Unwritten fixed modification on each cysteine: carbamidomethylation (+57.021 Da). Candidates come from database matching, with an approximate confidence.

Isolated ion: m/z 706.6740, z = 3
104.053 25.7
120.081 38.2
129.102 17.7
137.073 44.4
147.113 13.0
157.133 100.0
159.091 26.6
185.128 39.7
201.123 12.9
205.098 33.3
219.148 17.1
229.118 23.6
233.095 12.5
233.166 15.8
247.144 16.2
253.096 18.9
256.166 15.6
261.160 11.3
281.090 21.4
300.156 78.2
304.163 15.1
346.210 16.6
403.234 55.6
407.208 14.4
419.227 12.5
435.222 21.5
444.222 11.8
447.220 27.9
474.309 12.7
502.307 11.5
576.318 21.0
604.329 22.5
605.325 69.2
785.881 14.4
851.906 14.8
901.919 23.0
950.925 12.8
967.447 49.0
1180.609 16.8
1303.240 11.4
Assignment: ALMTMNEFDKDFVGSWVK (confidence 90%)
Modifications: none; Mass error: +1.9 ppm; Share of listed intensity explained: 39%; Residues whose order the peaks leave open: A1-L2, T4-M5, N6-F8, D9-V13, G14-V17
Explained peaks: {"157.133": "a_2", "967.447": "y_16++", "185.128": "b_2", "120.081": "F immonium", "159.091": "W immonium", "104.053": "M immonium", "901.919": "y_15++", "576.318": "y_5", "129.102": "y_1-H2O", "1180.609": "y_10", "304.163": "internal FVG", "785.881": "y_13++", "147.113": "y_1"}

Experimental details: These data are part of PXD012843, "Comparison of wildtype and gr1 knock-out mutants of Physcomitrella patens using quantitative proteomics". The sample originates from Physcomitrium patens. Protease used: trypsin. Note that the data were acquired on Q Exactive with HCD fragmentation.